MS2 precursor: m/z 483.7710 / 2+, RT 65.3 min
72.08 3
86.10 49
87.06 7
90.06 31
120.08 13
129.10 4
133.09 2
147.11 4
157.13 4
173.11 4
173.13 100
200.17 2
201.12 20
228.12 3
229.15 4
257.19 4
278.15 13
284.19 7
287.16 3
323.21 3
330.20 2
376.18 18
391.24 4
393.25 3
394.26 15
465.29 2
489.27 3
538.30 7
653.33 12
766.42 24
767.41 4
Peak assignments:
  147.11 y1
  278.15 y2
  391.24 y3
  538.30 y4
  653.33 y5
  766.42 y6
  201.12 b2
  129.10 y1-18
  173.13 a2
  489.27 int LLDF
  86.10 imm. L/I
  120.08 imm. F
Candidate: SLLDFLMK - near certain, 99%
Molecular formula: C45H75N9O12S | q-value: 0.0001 | Protein's organism: Myxococcus xanthus | Neutral mass: 965.527 Da | Stretches of unproven order: S1-L2

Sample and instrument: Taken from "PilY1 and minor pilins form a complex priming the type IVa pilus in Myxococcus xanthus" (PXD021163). The material is from Myxococcus xanthus DK 1622. Experimental condition: strain: DK1622 derivative. The sample was digested using trypsin. Measurements were performed with Q Exactive as the instrument.